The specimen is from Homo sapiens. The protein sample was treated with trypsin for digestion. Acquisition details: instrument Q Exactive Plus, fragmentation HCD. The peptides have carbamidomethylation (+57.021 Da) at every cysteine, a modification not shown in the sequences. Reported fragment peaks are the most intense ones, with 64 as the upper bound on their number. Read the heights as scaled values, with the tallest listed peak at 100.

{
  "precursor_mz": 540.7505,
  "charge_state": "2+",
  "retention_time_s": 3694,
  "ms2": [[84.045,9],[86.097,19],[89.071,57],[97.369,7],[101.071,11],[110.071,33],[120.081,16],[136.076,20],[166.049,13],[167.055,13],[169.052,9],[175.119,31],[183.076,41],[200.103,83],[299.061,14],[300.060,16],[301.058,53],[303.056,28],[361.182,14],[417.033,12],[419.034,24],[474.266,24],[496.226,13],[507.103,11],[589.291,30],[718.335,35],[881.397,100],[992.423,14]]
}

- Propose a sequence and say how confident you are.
  AQYEDIAN[Deamidated]R (very likely)

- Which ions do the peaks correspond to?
  175.119 y1
361.182 y3
474.266 y4
589.291 y5
718.335 y6
881.397 y7
200.103 b2
992.423 y8-17
496.226 y8-18^2
183.076 b2-17
84.045 E-18 immonium
86.097 L/I immonium
101.071 Q immonium
136.076 Y immonium

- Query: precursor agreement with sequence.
  Theory gives m/z 540.7515; the error is then -1.8 ppm.

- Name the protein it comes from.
  Keratin, type II cytoskeletal 75 (KRT75, O95678), residues 325 to 333 (shared; other genes: 1).

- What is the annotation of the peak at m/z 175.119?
  The identity of the m/z 175.119 peak is y1: the last residue (R), charge 1+.

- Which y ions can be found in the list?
  y1, y3, y4, y5, y6 and y7.